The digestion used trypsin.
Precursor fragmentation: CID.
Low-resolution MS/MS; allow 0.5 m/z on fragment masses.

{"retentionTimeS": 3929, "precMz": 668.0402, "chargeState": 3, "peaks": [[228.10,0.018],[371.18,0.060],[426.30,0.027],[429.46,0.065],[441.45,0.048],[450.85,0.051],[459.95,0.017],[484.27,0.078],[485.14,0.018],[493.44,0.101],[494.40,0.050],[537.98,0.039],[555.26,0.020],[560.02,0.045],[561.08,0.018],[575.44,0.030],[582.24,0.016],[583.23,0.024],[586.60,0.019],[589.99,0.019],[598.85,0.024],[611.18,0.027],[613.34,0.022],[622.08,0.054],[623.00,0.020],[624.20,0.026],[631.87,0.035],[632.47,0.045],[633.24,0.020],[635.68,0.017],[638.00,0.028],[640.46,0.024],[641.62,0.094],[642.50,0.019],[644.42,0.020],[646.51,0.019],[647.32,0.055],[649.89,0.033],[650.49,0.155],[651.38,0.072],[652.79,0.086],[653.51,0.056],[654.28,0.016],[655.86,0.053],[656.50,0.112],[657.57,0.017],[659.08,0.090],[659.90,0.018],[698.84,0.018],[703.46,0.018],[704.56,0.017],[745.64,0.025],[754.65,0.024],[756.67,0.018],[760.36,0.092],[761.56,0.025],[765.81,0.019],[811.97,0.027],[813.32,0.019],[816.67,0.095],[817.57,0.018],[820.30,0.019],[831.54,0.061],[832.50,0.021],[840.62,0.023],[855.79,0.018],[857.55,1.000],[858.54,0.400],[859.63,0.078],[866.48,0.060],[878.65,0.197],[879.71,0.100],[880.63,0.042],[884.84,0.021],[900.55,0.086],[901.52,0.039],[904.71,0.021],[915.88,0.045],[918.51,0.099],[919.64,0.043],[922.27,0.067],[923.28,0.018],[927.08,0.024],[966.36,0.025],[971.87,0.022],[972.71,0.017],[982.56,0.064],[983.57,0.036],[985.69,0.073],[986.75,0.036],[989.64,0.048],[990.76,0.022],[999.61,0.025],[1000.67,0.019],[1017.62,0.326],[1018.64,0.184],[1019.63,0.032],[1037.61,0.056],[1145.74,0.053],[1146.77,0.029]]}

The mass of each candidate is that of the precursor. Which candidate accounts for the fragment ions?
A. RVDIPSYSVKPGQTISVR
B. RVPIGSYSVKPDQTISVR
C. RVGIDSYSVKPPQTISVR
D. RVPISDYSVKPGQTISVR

A fits best. Tally of matched b and y ions: 19 for A, 5 for B, 6 for C and 16 for D.

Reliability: 99%
Peak assignments: y8+ at 857.55 | y8+ 13C at 858.54 | b9+ at 1017.62 | b9+ 13C at 1018.64 | b12++ or b6-H2O+ at 650.49 | y9++ at 493.44 | b8+ at 918.51 | y15++ at 816.67 | b12-H2O++ at 641.62 | y7+ or y14++ at 760.36 | y12-H2O++ at 659.08 | b8-H2O+ at 900.55 | y9+ at 985.69 | b7+ at 831.54 | b3+ at 371.18 | b11++ at 622.08 | b10+ at 1145.74 | b8+ 13C at 919.64 | y9+ 13C at 986.75 | y5+ at 575.44 | b10+ 13C at 1146.77 | b7+ 13C at 832.50